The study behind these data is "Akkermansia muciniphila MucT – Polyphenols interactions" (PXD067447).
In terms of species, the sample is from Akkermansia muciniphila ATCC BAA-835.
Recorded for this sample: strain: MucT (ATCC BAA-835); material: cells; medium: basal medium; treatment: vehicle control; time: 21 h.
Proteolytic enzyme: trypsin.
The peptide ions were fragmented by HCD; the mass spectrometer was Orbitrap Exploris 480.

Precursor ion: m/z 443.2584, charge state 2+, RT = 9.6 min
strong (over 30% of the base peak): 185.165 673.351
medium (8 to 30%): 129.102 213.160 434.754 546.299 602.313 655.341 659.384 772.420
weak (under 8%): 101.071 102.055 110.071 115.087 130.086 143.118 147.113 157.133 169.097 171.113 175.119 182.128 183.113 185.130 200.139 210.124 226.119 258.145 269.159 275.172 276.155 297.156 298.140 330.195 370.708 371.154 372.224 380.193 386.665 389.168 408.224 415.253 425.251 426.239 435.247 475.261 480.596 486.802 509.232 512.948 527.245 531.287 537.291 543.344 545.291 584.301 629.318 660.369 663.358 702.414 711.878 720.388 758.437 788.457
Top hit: LVAGTPAEK (0.99)
Mods: none
Precursor error: +6.2 ppm
Explained intensity: 61%
Bond coverage: 6 of 8
From protein: Vitamin B12-dependent ribonucleotide reductase (Amuc_1970, B2UNR7)
Neutral mass: 884.502 Da
Order not fixed by the main ion series: T5-A7
Labelled peaks: 673.351: y(7), 185.165: a(2), 213.160: b(2), 129.102: y(1)-18, 602.313: y(6), 772.420: y(8), 655.341: y(7)-18, 545.291: y(5), 298.140: internal PAE, 147.113: y(1), 276.155: y(2), 258.145: y(2)-18, 169.097: internal PA, 143.118: internal VA-28, 584.301: y(6)-18, 130.086: y(1)-17, 171.113: internal VA, 102.055: imm. E